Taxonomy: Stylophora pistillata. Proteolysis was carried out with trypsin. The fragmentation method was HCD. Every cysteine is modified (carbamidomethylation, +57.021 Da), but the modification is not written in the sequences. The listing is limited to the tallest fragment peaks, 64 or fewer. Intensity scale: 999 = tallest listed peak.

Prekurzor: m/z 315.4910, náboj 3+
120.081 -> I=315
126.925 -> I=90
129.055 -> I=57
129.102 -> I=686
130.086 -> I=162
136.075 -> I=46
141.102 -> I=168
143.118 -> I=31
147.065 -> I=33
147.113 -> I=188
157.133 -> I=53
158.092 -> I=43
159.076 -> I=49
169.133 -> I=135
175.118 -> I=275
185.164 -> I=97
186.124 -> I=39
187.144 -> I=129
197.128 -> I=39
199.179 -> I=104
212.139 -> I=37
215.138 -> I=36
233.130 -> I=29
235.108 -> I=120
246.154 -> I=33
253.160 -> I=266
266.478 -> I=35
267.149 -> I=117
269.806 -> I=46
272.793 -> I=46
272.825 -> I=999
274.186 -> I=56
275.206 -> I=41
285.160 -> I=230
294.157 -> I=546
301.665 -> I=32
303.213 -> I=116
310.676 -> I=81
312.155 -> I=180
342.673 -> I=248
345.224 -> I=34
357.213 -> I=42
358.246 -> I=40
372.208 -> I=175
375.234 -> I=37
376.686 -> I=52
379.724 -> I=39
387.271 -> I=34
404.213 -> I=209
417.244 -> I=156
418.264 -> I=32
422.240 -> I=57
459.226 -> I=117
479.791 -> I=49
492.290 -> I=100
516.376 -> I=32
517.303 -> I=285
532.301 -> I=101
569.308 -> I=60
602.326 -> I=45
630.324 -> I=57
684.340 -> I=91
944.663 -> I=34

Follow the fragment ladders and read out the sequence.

The precursor ion at m/z 315.4910 carries charge 3+, so its neutral mass is 943.451 Da.

y series from the C-terminal end, starting value H2O + H+ (19.018):
y1 147.113: +128.095 = K
y2 275.206: +128.093 = K
y3 422.240: +147.034 = M(+15.99)
y4 569.308: +147.068 = F
y5 684.340: +115.032 = D
From: last y ion; to: whole peptide (MH+); difference: 260.12 = a mass that would fit L/I + M(+15.99), or P + Y

That gives [gap 260.12]DFM[Oxidation]KK; these steps do not settle the rest.

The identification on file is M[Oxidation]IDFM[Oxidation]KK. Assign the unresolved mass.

260.12: M[Oxidation]I, 260.119 by calculation
Calculated mass 943.451 Da; observed 943.451 Da.

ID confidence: 99%
Ions assigned:
- 147.113: y1
- 275.206: y2
- 422.240: y3
- 569.308: y4
- 285.160: y4^2
- 684.340: y5
- 342.673: y5^2
- 266.478: y6^3
- 129.102: y1-H2O
- 130.086: y1-NH3
- 358.246: y3-CH4SO
- 253.160: y4-CH4SO^2
- 310.676: y5-CH4SO^2
- 197.128: b2-CH4SO
- 312.155: b3-CH4SO
- 459.226: b4-CH4SO
- 233.130: a2
- 294.157: precursor-CH4SO^3
- 120.081: immonium F